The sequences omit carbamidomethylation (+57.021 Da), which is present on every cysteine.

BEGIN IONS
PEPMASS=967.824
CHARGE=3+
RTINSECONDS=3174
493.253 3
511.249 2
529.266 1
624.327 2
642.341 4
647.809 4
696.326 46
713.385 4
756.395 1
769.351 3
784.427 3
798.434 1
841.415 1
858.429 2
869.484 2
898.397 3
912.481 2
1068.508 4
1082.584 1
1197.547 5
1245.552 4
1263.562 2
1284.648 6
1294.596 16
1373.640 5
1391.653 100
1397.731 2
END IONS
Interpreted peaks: {"y(6)": 769.351, "y(7)": 898.397, "y(9)": 1068.508, "y(10)": 1197.547, "y(11)": 1294.596, "y(11)^2+": 647.809, "y(12)": 1391.653, "y(12)^2+": 696.326, "b(5)": 529.266, "b(6)": 642.341, "b(7)": 713.385, "b(8)": 784.427, "b(9)": 912.481, "b(11)": 1082.584, "b(13)": 1284.648, "b(14)": 1397.731, "y(12)-H2O": 1373.640, "y(15)-NH3^2+": 858.429, "b(5)-H2O": 511.249, "b(6)-H2O": 624.327}
Ranking:
1. EQVTALAAQGLSDLLPPEVAEAFW[Dioxidation]GEK | fairly confident, 85%
Modified residues: dioxidation on W24; Elemental formula: C130H201N31O44; Theoretical neutral mass: 2900.4444 Da; Cleavages seen: 14 of 26; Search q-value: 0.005

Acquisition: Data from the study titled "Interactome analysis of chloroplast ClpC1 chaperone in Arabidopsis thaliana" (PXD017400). Source organism: Arabidopsis thaliana. Conditions of this sample: material: rosette leaf, StrepTactin affinity eluate. Protein cleavage by trypsin. Instrument used: Q Exactive.